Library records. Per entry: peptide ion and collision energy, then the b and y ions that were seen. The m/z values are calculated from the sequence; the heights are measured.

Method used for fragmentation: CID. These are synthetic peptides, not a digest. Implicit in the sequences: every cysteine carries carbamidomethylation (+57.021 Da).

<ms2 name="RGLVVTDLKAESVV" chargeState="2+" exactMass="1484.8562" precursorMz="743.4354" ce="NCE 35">
<msms>
  <ion mass="1182.684" intensity="32" label="b11"/>
  <ion mass="1053.641" intensity="63" label="b10"/>
  <ion mass="982.604" intensity="190" label="b9"/>
  <ion mass="961.520" intensity="32" label="y9"/>
  <ion mass="854.509" intensity="476" label="b8"/>
  <ion mass="684.896" intensity="1000" label="b13++"/>
  <ion mass="665.385" intensity="16" label="y13++"/>
  <ion mass="636.874" intensity="238" label="y12++"/>
  <ion mass="635.362" intensity="111" label="b12++"/>
  <ion mass="632.361" intensity="63" label="y6"/>
  <ion mass="626.398" intensity="984" label="b6"/>
  <ion mass="591.846" intensity="238" label="b11++"/>
  <ion mass="580.332" intensity="16" label="y11++"/>
  <ion mass="527.324" intensity="159" label="b10++"/>
  <ion mass="525.351" intensity="206" label="b5"/>
  <ion mass="427.758" intensity="48" label="b8++"/>
  <ion mass="426.282" intensity="95" label="b4"/>
  <ion mass="371.216" intensity="48" label="b7++"/>
  <ion mass="327.214" intensity="63" label="b3"/>
</msms>
</ms2>

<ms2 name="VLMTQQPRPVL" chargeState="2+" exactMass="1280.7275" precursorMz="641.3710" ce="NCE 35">
<msms>
  <ion mass="1069.582" intensity="190" label="y9"/>
  <ion mass="1051.572" intensity="20" label="b9"/>
  <ion mass="954.519" intensity="170" label="b8"/>
  <ion mass="938.542" intensity="250" label="y8"/>
  <ion mass="837.494" intensity="140" label="y7"/>
  <ion mass="798.418" intensity="30" label="b7"/>
  <ion mass="709.436" intensity="310" label="y6"/>
  <ion mass="701.365" intensity="380" label="b6"/>
  <ion mass="591.837" intensity="70" label="y10++"/>
  <ion mass="581.377" intensity="1000" label="y5"/>
  <ion mass="575.824" intensity="350" label="b10++"/>
  <ion mass="573.307" intensity="130" label="b5"/>
  <ion mass="535.295" intensity="350" label="y9++"/>
  <ion mass="526.289" intensity="100" label="b9++"/>
  <ion mass="484.324" intensity="60" label="y4"/>
  <ion mass="477.763" intensity="10" label="b8++"/>
  <ion mass="469.775" intensity="60" label="y8++"/>
  <ion mass="445.248" intensity="50" label="b4"/>
  <ion mass="419.251" intensity="10" label="y7++"/>
  <ion mass="344.200" intensity="40" label="b3"/>
  <ion mass="328.223" intensity="110" label="y3"/>
  <ion mass="213.160" intensity="60" label="b2"/>
</msms>
</ms2>

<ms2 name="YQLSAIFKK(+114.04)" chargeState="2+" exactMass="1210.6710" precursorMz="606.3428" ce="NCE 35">
<msms>
  <ion mass="951.530" intensity="80" label="b8"/>
  <ion mass="920.556" intensity="1000" label="y7"/>
  <ion mass="823.435" intensity="70" label="b7"/>
  <ion mass="807.472" intensity="670" label="y6"/>
  <ion mass="720.440" intensity="270" label="y5"/>
  <ion mass="676.366" intensity="140" label="b6"/>
  <ion mass="649.403" intensity="400" label="y4"/>
  <ion mass="563.282" intensity="130" label="b5"/>
  <ion mass="536.319" intensity="470" label="y3"/>
  <ion mass="524.811" intensity="40" label="y8++"/>
  <ion mass="492.245" intensity="90" label="b4"/>
  <ion mass="460.782" intensity="20" label="y7++"/>
  <ion mass="405.213" intensity="240" label="b3"/>
  <ion mass="389.251" intensity="160" label="y2"/>
  <ion mass="292.129" intensity="670" label="b2"/>
  <ion mass="261.156" intensity="110" label="y1"/>
</msms>
</ms2>

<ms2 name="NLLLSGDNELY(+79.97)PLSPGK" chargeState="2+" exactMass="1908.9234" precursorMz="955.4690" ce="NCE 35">
<msms>
  <ion mass="1763.825" intensity="20" label="b16"/>
  <ion mass="1609.751" intensity="130" label="b14"/>
  <ion mass="1569.720" intensity="90" label="y14"/>
  <ion mass="1522.719" intensity="50" label="b13"/>
  <ion mass="1456.636" intensity="180" label="y13"/>
  <ion mass="1369.604" intensity="110" label="y12"/>
  <ion mass="1312.582" intensity="710" label="y11"/>
  <ion mass="1197.555" intensity="70" label="y10"/>
  <ion mass="1083.512" intensity="40" label="y9"/>
  <ion mass="1069.552" intensity="90" label="b10"/>
  <ion mass="898.448" intensity="50" label="y16++"/>
  <ion mass="841.386" intensity="260" label="y7"/>
  <ion mass="827.426" intensity="40" label="b8"/>
  <ion mass="785.363" intensity="130" label="y14++"/>
  <ion mass="728.821" intensity="20" label="y13++"/>
  <ion mass="713.383" intensity="40" label="b7"/>
  <ion mass="685.305" intensity="30" label="y12++"/>
  <ion mass="656.795" intensity="10" label="y11++"/>
  <ion mass="599.281" intensity="330" label="y10++"/>
  <ion mass="598.356" intensity="1000" label="y6"/>
  <ion mass="542.260" intensity="30" label="y9++"/>
  <ion mass="541.334" intensity="30" label="b5"/>
  <ion mass="501.303" intensity="20" label="y5"/>
  <ion mass="454.302" intensity="50" label="b4"/>
  <ion mass="388.219" intensity="100" label="y4"/>
  <ion mass="341.218" intensity="90" label="b3"/>
  <ion mass="301.187" intensity="180" label="y3"/>
</msms>
</ms2>

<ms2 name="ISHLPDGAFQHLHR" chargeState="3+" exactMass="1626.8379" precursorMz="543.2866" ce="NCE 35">
<msms>
  <ion mass="837.448" intensity="37" label="y6"/>
  <ion mass="791.405" intensity="37" label="b8"/>
  <ion mass="757.884" intensity="56" label="y13++"/>
  <ion mass="727.370" intensity="111" label="b13++"/>
  <ion mass="714.368" intensity="296" label="y12++"/>
  <ion mass="690.379" intensity="56" label="y5"/>
  <ion mass="663.346" intensity="93" label="b6"/>
  <ion mass="658.841" intensity="56" label="b12++"/>
  <ion mass="645.839" intensity="722" label="y11++"/>
  <ion mass="602.299" intensity="74" label="b11++"/>
  <ion mass="589.297" intensity="1000" label="y10++"/>
  <ion mass="562.321" intensity="148" label="y4"/>
  <ion mass="533.769" intensity="19" label="b10++"/>
  <ion mass="483.257" intensity="315" label="y8++"/>
  <ion mass="451.266" intensity="315" label="b4"/>
  <ion mass="425.262" intensity="93" label="y3"/>
  <ion mass="419.228" intensity="56" label="y6++"/>
  <ion mass="338.182" intensity="259" label="b3"/>
  <ion mass="312.178" intensity="74" label="y2"/>
  <ion mass="281.664" intensity="37" label="y4++"/>
  <ion mass="201.123" intensity="19" label="b2"/>
  <ion mass="175.119" intensity="56" label="y1"/>
</msms>
</ms2>

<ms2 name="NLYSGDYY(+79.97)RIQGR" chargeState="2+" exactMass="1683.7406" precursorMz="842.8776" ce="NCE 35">
<msms>
  <ion mass="1510.636" intensity="60" label="b12"/>
  <ion mass="1457.621" intensity="50" label="y11"/>
  <ion mass="1453.615" intensity="70" label="b11"/>
  <ion mass="1325.556" intensity="60" label="b10"/>
  <ion mass="1294.558" intensity="170" label="y10"/>
  <ion mass="1212.472" intensity="40" label="b9"/>
  <ion mass="1207.526" intensity="70" label="y9"/>
  <ion mass="1150.504" intensity="40" label="y8"/>
  <ion mass="1035.477" intensity="430" label="y7"/>
  <ion mass="872.414" intensity="110" label="y6"/>
  <ion mass="813.341" intensity="50" label="b7"/>
  <ion mass="785.856" intensity="320" label="y12++"/>
  <ion mass="755.822" intensity="20" label="b12++"/>
  <ion mass="729.314" intensity="1000" label="y11++"/>
  <ion mass="727.311" intensity="80" label="b11++"/>
  <ion mass="663.282" intensity="20" label="b10++"/>
  <ion mass="650.278" intensity="70" label="b6"/>
  <ion mass="647.782" intensity="400" label="y10++"/>
  <ion mass="629.384" intensity="80" label="y5"/>
  <ion mass="606.740" intensity="20" label="b9++"/>
  <ion mass="604.266" intensity="180" label="y9++"/>
  <ion mass="575.756" intensity="60" label="y8++"/>
  <ion mass="535.251" intensity="20" label="b5"/>
  <ion mass="518.242" intensity="420" label="y7++"/>
  <ion mass="478.230" intensity="130" label="b4"/>
  <ion mass="473.283" intensity="90" label="y4"/>
  <ion mass="391.198" intensity="100" label="b3"/>
  <ion mass="360.199" intensity="80" label="y3"/>
</msms>
</ms2>

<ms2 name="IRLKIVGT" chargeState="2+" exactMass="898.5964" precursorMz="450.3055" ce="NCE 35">
<msms>
  <ion mass="786.520" intensity="26" label="y7"/>
  <ion mass="780.545" intensity="132" label="b7"/>
  <ion mass="723.524" intensity="605" label="b6"/>
  <ion mass="630.419" intensity="105" label="y6"/>
  <ion mass="624.456" intensity="605" label="b5"/>
  <ion mass="511.371" intensity="447" label="b4"/>
  <ion mass="393.763" intensity="105" label="y7++"/>
  <ion mass="390.776" intensity="526" label="b7++"/>
  <ion mass="389.239" intensity="53" label="y4"/>
  <ion mass="383.277" intensity="53" label="b3"/>
  <ion mass="362.266" intensity="1000" label="b6++"/>
  <ion mass="312.731" intensity="79" label="b5++"/>
  <ion mass="276.155" intensity="79" label="y3"/>
  <ion mass="270.192" intensity="132" label="b2"/>
  <ion mass="259.171" intensity="26" label="y5++"/>
  <ion mass="177.087" intensity="132" label="y2"/>
</msms>
</ms2>

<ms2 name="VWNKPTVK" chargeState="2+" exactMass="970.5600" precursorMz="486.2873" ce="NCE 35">
<msms>
  <ion mass="872.499" intensity="60" label="y7"/>
  <ion mass="825.462" intensity="150" label="b7"/>
  <ion mass="726.393" intensity="40" label="b6"/>
  <ion mass="686.420" intensity="1000" label="y6"/>
  <ion mass="572.377" intensity="160" label="y5"/>
  <ion mass="528.293" intensity="20" label="b4"/>
  <ion mass="444.282" intensity="250" label="y4"/>
  <ion mass="436.753" intensity="670" label="y7++"/>
  <ion mass="413.235" intensity="20" label="b7++"/>
  <ion mass="400.198" intensity="280" label="b3"/>
  <ion mass="363.700" intensity="20" label="b6++"/>
  <ion mass="347.229" intensity="50" label="y3"/>
  <ion mass="343.713" intensity="60" label="y6++"/>
  <ion mass="286.692" intensity="40" label="y5++"/>
  <ion mass="286.155" intensity="300" label="b2"/>
  <ion mass="246.181" intensity="30" label="y2"/>
  <ion mass="147.113" intensity="50" label="y1"/>
</msms>
</ms2>